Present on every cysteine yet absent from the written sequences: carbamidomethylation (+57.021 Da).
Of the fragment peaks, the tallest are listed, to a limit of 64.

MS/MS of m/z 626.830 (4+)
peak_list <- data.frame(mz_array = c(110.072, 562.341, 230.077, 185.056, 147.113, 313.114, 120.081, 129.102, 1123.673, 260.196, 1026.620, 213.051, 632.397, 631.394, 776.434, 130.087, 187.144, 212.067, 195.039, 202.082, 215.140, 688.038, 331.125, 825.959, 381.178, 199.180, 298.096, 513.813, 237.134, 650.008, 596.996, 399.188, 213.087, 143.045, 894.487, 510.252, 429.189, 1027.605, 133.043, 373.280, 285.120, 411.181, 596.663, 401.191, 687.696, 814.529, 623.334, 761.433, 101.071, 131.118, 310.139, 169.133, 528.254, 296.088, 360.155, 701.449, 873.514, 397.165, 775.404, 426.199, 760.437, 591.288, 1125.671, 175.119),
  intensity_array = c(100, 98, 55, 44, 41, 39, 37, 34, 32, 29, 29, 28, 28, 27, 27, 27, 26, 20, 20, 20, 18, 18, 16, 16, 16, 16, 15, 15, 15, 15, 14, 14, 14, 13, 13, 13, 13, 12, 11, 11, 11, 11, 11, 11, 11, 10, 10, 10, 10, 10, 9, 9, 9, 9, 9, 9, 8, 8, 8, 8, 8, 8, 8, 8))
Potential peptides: {"DNTLICHVSGFHPPDISIQLLK": 0.99}
Mods: only the fixed ones
Elemental formula: C112H178N30O33S
Calculated mass: 2503.2893 Da
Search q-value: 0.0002
Measured neutral mass: 2503.291 Da
Order taken from the database: D1-N2, S9-H12, P14-D15, S17-Q19
Marked peaks: 101.07 [Q immonium], 110.07 [H immonium], 120.08 [F immonium], 129.10 [y1-H2O], 130.09 [y1-NH3], 133.04 [C(cam) immonium], 147.11 [y1], 187.14 [y3 2+], 202.08 [a2], 212.07 [b2-H2O], 213.05 [b2-NH3], 213.09 [int(PD)], 215.14 [int(TL)], 230.08 [b2], 237.13 [int(HV)], 260.20 [y2], 298.10 [int(CH)], 310.14 [int(PPD)], 313.11 [b3-H2O], 331.13 [b3], 373.28 [y3], 397.17 [int(CHV)], 411.18 [int(ICH)], 426.20 [b4-H2O], 429.19 [int(SGFH)], 510.25 [int(ICHV)], 513.81 [y9 2+], 562.34 [y10 2+], 596.66 [y16 3+], 597.00 [y16 3+ isotope], 650.01 [y17 3+], 687.70 [y18 3+], 701.45 [y6], 776.43 [y14 2+], 814.53 [y7], 825.96 [y15 2+], 894.49 [y16 2+], 1026.62 [y9], 1123.67 [y10]

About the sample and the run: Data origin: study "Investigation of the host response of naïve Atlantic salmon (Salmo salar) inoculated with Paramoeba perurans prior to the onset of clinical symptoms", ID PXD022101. The sample derives from Salmo salar. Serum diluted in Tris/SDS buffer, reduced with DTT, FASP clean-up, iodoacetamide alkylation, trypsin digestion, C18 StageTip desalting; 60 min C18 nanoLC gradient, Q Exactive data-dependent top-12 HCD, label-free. Conditions of this sample: material: blood serum. Peptides were produced with trypsin as the protease. These are HCD spectra acquired on Q Exactive.